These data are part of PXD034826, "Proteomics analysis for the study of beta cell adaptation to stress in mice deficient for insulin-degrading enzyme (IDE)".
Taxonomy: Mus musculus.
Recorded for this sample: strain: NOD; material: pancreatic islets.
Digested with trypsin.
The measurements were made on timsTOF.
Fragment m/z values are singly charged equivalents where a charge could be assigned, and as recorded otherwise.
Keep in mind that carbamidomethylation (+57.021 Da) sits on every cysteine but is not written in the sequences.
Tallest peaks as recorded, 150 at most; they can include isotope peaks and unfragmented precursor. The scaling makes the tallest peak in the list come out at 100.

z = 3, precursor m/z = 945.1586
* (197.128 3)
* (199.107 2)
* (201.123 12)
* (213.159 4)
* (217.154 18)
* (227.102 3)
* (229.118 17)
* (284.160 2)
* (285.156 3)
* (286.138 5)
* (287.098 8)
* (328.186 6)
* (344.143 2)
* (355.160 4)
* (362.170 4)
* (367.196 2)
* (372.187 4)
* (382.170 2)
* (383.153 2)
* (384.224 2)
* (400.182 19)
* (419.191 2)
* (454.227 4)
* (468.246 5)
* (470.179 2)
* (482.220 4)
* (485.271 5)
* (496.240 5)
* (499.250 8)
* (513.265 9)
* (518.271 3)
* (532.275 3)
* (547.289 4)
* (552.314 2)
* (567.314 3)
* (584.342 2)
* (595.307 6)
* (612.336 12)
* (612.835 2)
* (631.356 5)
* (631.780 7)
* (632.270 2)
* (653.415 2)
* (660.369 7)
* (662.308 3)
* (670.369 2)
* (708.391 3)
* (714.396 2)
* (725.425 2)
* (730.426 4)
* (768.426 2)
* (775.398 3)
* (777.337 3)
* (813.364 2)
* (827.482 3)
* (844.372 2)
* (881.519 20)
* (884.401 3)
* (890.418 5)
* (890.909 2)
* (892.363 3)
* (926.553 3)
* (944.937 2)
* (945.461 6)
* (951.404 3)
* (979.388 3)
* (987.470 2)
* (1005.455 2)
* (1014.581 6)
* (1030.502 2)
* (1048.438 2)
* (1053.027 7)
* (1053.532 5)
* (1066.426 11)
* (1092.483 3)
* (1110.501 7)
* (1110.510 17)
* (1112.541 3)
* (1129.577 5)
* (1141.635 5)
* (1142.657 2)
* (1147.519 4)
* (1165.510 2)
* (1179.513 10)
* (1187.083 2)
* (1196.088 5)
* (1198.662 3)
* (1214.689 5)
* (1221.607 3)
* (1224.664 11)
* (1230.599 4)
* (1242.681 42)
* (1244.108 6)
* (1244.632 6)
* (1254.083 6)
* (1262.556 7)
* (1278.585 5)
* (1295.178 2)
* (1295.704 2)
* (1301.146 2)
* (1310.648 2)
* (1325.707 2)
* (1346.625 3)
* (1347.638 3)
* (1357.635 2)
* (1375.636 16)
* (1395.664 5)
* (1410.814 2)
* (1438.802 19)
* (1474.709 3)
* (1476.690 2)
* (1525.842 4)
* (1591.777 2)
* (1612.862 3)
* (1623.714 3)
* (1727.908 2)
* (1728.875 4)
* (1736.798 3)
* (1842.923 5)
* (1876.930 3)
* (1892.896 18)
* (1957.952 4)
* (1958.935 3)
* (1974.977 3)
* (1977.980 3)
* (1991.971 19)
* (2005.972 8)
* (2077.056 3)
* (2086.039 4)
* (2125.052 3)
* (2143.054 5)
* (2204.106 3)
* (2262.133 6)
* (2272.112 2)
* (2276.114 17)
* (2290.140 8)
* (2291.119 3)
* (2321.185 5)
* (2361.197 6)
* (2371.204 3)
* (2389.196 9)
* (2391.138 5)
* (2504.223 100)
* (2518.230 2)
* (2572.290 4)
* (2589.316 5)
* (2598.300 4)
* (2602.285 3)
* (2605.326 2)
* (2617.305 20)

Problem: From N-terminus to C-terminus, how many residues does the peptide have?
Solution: Peptide length = 26 residues.

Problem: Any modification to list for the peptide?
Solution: No, there is none to report.

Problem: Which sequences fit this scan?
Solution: IDGNLVIRPYTPVSSDDDKGFVDLVV (confidence 99%)

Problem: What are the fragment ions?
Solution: [(197.128, "PV internal"), (199.107, "TP internal"), (201.123, "a2"), (213.159, "LV internal"), (217.154, "y2"), (229.118, "b2"), (284.160, "PVS internal"), (285.156, "GNL internal"), (286.138, "b3"), (287.098, "DGN internal"), (328.186, "VDL internal"), (362.170, "PYT internal"), (372.187, "a4"), (382.170, "b4-H2O"), (383.153, "b4-NH3"), (384.224, "GNLV internal"), (400.182, "b4"), (419.191, "GFVD internal"), (485.271, "a5"), (496.240, "b5-NH3"), (513.265, "b5"), (518.271, "RPYT internal"), (584.342, "a6"), (595.307, "b6-NH3"), (612.336, "b6"), (670.369, "b12++"), (708.391, "b7-NH3"), (725.425, "b7"), (881.519, "b8"), (1141.635, "b10"), (1214.689, "a11"), (1221.607, "y11"), (1224.664, "b11-H2O"), (1242.681, "b11"), (1244.108, "b23-NH3++"), (1395.664, "y13"), (1410.814, "a13"), (1438.802, "b13"), (1525.842, "b14"), (1591.777, "y15"), (1612.862, "b15"), (1727.908, "b16"), (1842.923, "b17"), (1957.952, "b18"), (2086.039, "b19"), (2125.052, "b20-H2O"), (2143.054, "b20"), (2204.106, "y20-H2O"), (2262.133, "a21"), (2272.112, "b21-H2O"), (2290.140, "b21"), (2321.185, "y21"), (2361.197, "a22"), (2371.204, "b22-H2O"), (2389.196, "b22"), (2504.223, "b23"), (2589.316, "a24"), (2605.326, "y24"), (2617.305, "b24")]

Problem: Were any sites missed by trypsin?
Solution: Count: 1. Location: after K19.

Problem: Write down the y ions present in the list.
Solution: y2, y11, y13, y15, y21 and y24.

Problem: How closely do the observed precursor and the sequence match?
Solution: The calculated m/z comes out at 945.1588, for an error of -0.2 ppm.

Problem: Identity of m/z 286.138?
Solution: m/z 286.138: b3, the first 3 residues (IDG), charge 1+.